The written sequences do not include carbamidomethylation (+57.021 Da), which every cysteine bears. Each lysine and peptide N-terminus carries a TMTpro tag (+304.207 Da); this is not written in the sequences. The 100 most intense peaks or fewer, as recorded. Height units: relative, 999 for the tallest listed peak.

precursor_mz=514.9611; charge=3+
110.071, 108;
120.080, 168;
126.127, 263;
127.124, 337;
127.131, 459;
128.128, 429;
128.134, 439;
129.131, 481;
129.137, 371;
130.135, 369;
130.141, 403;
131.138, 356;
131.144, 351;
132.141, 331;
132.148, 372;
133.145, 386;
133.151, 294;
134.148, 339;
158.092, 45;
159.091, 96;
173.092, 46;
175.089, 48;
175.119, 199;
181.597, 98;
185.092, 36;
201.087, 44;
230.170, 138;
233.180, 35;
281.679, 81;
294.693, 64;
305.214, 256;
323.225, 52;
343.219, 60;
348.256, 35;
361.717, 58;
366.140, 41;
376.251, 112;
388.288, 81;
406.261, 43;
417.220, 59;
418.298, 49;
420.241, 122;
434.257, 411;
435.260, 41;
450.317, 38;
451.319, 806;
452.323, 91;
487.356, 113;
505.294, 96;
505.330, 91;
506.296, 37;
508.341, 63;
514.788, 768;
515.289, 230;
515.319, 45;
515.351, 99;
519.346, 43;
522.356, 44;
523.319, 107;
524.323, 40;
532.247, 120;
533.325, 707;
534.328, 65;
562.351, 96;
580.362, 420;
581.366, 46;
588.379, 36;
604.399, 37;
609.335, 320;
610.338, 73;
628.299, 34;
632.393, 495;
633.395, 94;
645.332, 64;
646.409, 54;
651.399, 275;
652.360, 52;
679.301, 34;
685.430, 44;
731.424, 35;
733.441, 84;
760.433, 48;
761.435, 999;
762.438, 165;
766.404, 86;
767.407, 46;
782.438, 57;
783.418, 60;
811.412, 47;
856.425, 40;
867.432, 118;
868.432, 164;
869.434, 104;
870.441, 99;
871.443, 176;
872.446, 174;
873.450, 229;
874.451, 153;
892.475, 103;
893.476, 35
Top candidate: EVVEMAEK - 99%
Mass error: -0.4 ppm
Intensity explained: 66%
Backbone bonds with an ion: 7 of 7
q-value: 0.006
Source protein: Phytanoyl-CoA dioxygenase, peroxisomal (Phyh, O35386)
Residues: 303-310
Precursor neutral mass: 1541.861 Da
Peak identities: 126.127 tag reporter, 127.124 tag reporter, 127.131 tag reporter, 128.128 tag reporter, 128.134 tag reporter, 129.131 tag reporter, 129.137 tag reporter, 130.135 tag reporter, 130.141 tag reporter, 131.138 tag reporter, 131.144 tag reporter, 132.141 tag reporter, 132.148 tag reporter, 133.145 tag reporter, 133.151 tag reporter, 134.148 tag reporter, 173.092 int. AE-CO, 201.087 int. AE, 281.679 y(2)-H2O(2+), 305.214 cleaved tag, 406.261 a(1), 434.257 b(1), 435.260 b(1) 13C, 451.319 y(1), 452.323 y(1) 13C, 505.330 a(2), 533.325 b(2), 534.328 b(2) 13C, 562.351 y(2)-H2O, 580.362 y(2), 581.366 y(2) 13C, 604.399 a(3), 632.393 b(3), 633.395 y(3)-H2O, 651.399 y(3), 733.441 a(4), 761.435 b(4), 762.438 b(4) 13C, 782.438 y(4), 892.475 b(5), 893.476 b(5) 13C

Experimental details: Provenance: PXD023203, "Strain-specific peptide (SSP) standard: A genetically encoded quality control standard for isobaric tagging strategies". The sample analysed here came from Mus musculus. Proteins were subjected to digestion with trypsin. MS2 spectra: HCD, acquired on Orbitrap Eclipse.